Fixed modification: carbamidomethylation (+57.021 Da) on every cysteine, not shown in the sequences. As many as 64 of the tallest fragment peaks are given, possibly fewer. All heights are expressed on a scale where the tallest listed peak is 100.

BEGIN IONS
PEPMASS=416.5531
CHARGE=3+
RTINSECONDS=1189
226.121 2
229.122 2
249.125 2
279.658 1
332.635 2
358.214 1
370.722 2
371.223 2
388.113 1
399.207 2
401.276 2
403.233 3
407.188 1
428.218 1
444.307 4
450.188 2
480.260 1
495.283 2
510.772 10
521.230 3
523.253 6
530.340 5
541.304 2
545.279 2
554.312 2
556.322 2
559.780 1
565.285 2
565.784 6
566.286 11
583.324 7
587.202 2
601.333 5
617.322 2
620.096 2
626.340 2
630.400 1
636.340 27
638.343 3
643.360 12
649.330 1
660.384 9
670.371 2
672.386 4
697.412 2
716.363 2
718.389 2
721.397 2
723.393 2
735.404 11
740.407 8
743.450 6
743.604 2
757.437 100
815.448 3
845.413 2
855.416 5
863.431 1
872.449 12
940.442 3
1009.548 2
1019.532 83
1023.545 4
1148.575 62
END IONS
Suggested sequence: VEFDPSELRR
Probability: 99%
PTMs: none | Elemental formula: C54H86N16O18 | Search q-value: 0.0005 | Precursor neutral mass: 1246.637 Da | Order taken from the database: F3-D4, S6-E7, L8-R10
Interpreted peaks: b2 (229.122); y7-17^2 (428.218); y3 (444.307); y4-17 (556.322); y9-18^2 (565.784); internal PSELR (583.324); y5-17 (643.360); y5 (660.384); y6-17 (740.407); y6 (757.437); y8 (1019.532); y9 (1148.575)

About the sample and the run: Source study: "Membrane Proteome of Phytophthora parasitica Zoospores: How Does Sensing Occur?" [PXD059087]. The sample material stems from Phytophthora nicotianae. Sample details: material: zoospore flagella membrane fraction; time: zoospore stage; medium: V8 liquid medium, then 2% water agar for 7 days, zoospores released in water; extract: membrane-enriched (Mem-PER), SDS-PAGE gel band in-gel tryptic digest. The protease here was trypsin. Run on timsTOF Pro.